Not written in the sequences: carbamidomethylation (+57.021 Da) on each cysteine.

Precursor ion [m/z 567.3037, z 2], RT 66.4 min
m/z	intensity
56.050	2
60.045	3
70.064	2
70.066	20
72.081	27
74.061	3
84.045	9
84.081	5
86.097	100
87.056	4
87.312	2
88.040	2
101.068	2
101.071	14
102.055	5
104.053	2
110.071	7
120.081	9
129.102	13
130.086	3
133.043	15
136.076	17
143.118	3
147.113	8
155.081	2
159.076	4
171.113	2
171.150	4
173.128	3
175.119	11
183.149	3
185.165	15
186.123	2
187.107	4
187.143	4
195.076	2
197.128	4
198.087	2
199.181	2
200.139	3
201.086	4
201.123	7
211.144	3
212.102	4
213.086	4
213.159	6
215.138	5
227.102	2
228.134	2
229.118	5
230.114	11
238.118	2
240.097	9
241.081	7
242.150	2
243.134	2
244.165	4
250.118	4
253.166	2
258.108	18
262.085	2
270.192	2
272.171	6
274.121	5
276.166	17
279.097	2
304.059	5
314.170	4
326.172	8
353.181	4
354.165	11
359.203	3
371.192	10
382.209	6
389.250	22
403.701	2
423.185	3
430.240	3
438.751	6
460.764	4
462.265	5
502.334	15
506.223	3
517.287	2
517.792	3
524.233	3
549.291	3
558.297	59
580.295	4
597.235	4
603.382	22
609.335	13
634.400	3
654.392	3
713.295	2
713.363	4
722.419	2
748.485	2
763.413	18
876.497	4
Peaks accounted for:
175.119 → y1+
276.166 → y2+
389.250 → y3+
502.334 → y4+
603.382 → y5+
763.413 → y6+
382.209 → y6++
876.497 → y7+
438.751 → y7++
258.108 → b2+
371.192 → b3+
430.240 → y7-NH3++
240.097 → b2-H2O+
241.081 → b2-NH3+
353.181 → b3-H2O+
354.165 → b3-NH3+
101.071 → a1+
230.114 → a2+
558.297 → prec-H2O++
187.143 → internal-TL-CO
197.128 → internal-TL-H2O
215.138 → internal-TL
243.134 → internal-EI
262.085 → internal-CT
274.121 → internal-IC
74.061 → T immonium
84.045 → E-H2O immonium
86.097 → L/I immonium
102.055 → E immonium
133.043 → C(cam) immonium
Best hit: QEICTLLTR
ID confidence: 0.99
PTMs: only the fixed ones | Precursor error: +1.6 ppm | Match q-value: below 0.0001 | Residues whose order the peaks leave open: Q1-E2

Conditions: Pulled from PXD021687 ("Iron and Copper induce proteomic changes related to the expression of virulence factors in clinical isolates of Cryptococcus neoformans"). Species of origin: Cryptococcus neoformans VNI. The sample: strain: clinical isolate 2807 (VNI); material: cytoplasmic protein extract of yeast cells; medium: minimal medium. Protease: trypsin. Tandem mass spectra were obtained on Q Exactive HF.